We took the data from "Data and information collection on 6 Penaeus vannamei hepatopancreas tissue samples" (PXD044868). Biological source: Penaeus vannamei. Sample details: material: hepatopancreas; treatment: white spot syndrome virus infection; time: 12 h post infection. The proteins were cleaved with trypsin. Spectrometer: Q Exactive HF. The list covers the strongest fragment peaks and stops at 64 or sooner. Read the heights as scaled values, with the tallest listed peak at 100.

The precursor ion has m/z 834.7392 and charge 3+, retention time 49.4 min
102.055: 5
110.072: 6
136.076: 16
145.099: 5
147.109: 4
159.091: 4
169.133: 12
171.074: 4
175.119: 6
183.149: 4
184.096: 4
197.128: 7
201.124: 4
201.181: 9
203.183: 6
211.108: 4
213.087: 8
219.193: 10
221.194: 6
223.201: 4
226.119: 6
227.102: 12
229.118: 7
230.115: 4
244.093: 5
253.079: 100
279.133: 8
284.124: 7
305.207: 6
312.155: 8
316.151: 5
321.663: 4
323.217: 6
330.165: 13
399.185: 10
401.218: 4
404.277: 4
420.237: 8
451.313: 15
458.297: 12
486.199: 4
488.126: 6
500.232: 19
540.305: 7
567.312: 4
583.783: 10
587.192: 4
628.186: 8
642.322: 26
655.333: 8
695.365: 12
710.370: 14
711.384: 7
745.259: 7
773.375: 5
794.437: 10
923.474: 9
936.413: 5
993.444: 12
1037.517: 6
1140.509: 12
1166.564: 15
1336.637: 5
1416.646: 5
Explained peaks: immonium E = 102.055 | immonium Y = 136.076 | y1 = 175.119 | y6++ = 321.663 | y3 = 401.218 | b1 = 420.237 | b2 = 567.312 | y6 = 642.322 | b3 = 695.365 | b4 = 794.437 | b5 = 923.474 | y8 = 936.413 | y9 = 993.444 | b6 = 1037.517 | y10 = 1140.509 | b7 = 1166.564 | y12 = 1336.637
Sequence: [iTRAQ8plex]-DFQVENEPVFGYMPGSPER [0.99]
Monoisotopic mass: 2501.1840 Da | Precursor mass error: +4.7 ppm | Matched intensity: 27% | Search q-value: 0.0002 | From protein: Multifunctional fusion protein (P5CDh, A0A3Q9QX36) | Location: 32-50 | Organism: Penaeus vannamei | Neutral mass: 2501.196 Da | Order not fixed by the main ion series: P8-V9, Y12-M13, P14-S16, P17-E18